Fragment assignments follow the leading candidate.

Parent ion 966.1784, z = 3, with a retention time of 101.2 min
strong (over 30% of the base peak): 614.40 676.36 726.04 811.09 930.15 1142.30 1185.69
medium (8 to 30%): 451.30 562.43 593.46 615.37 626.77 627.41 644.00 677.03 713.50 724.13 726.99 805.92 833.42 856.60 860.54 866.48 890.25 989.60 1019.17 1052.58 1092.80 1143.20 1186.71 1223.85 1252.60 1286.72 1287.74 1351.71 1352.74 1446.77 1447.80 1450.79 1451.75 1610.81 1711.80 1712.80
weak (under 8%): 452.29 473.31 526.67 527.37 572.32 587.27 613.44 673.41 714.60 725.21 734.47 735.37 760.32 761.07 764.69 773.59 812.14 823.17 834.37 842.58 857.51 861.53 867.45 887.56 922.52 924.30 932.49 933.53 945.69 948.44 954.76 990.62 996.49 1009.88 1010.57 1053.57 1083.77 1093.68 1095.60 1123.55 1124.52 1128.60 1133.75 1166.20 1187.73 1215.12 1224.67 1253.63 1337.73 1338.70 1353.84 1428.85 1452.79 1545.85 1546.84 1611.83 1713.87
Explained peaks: 451.30 y1 +K[+304.2071], 614.40 y2 +Y, 713.50 y3 +V, 860.54 y4 +F, 989.60 y5 +E, 1185.69 y7 +PV, 593.46 y7(2+), 1286.72 y8 +T, 644.00 y8(2+), 1446.77 y9 +C[+57.0215], 724.13 y9(2+), 1545.85 y10 +V, 773.59 y10(2+), 823.17 y11(2+) +V, 887.56 y12(2+) +E, 866.48 b5, 1052.58 b6 +W, 1123.55 b7 +A, 562.43 b7(2+), 1252.60 b8 +E, 1351.71 b9 +V, 676.36 b9(2+), 1450.79 b10 +V, 726.04 b10(2+), 1610.81 b11 +C[+57.0215], 805.92 b11(2+), 1711.80 b12 +T, 856.60 b12(2+), 1019.17 b15(2+) +PVE, 1092.80 b16(2+) +F, 1142.30 b17(2+) +V, 1223.85 b18(2+) +Y, 842.58 y4-18, 1095.60 a7, 452.29 y1 13C, 615.37 y2 13C, 714.60 y3 13C, 861.53 y4 13C, 867.45 b5 13C, 990.62 y5 13C, 1053.57 b6 13C, 1124.52 b7 13C, 1186.71 y7 13C, 1253.63 b8 13C, 1287.74 y8 13C, 1352.74 b9 13C, 1447.80 y9 13C, 1451.75 b10 13C, 1546.84 y10 13C, 1611.83 b11 13C, 1712.80 b12 13C
Leading candidate: [+304.2071]-VNYNAWAEVVC[+57.0215]TPVEFVYK[+304.2071] - confident
Formula: C123[13C]14H204N26[15N]4O36S | Explained intensity: 67% | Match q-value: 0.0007 | Organism: Homo sapiens | Neutral mass: 2895.513 Da | Residues the ladder does not order: V1-A5, P13-V14

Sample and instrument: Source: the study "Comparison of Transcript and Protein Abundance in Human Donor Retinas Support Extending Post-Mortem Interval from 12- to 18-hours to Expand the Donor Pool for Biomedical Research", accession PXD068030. Derived from Homo sapiens. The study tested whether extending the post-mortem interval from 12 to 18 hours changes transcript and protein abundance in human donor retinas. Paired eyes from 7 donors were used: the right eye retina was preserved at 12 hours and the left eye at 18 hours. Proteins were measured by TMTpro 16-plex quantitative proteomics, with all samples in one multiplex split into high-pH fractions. Sample details: material: retina (macular punch inferior to fovea); mixed in multiplex: post-mortem interval 12 h and 18 h, 7 donors; fraction: high pH fraction 32% acetonitrile. Proteins were cut into peptides with trypsin. Acquired on Orbitrap Eclipse with CID. Low-resolution MS/MS; allow 0.5 m/z on fragment masses.